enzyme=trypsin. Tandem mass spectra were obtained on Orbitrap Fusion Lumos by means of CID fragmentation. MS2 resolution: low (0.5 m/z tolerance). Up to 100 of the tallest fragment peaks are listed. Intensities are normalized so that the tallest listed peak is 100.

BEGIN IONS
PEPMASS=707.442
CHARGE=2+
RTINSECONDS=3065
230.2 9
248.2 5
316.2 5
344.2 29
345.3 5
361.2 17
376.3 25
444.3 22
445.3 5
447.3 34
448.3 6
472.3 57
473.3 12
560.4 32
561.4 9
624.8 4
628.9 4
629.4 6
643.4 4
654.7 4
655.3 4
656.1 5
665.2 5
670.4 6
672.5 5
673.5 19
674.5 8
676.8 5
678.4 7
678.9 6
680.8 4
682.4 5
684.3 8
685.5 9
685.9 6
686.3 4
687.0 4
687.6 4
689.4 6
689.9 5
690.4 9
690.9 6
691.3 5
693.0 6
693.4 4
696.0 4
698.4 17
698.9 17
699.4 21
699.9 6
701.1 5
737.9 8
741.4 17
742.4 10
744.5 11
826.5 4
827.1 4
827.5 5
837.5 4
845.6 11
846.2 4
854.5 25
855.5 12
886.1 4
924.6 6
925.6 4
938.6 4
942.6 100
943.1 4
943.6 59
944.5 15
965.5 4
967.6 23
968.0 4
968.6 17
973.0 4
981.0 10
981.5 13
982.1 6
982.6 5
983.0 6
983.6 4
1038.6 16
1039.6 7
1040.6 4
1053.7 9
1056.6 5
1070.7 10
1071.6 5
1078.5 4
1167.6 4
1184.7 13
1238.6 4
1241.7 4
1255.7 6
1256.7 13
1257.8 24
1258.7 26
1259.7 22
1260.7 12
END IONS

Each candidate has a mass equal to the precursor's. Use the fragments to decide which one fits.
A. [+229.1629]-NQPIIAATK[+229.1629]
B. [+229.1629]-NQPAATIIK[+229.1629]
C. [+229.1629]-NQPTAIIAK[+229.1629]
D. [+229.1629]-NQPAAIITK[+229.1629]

Result: C, [+229.1629]-NQPTAIIAK[+229.1629]. Count of matched b and y ions: 8 for A, 8 for B, 15 for C and 7 for D.

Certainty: 99%
Assigned peaks:
mz,ion
316.2,a1
344.2,b1
376.3,y1
444.3,a2
447.3,y2
448.3,y2 isotope
472.3,b2
473.3,b2 isotope
560.4,y3
561.4,y3 isotope
670.4,b4
673.5,y4
674.5,y4 isotope
698.4,precursor-H2O^2
741.4,b5
742.4,b5 isotope
744.5,y5
826.5,a6
827.5,y6-H2O
837.5,b6-NH3
845.6,y6
854.5,b6
855.5,b6 isotope
924.6,y7-H2O
942.6,y7
967.6,b7
1038.6,b8
1039.6,b8 isotope
1053.7,y8-NH3
1070.7,y8
1071.6,y8 isotope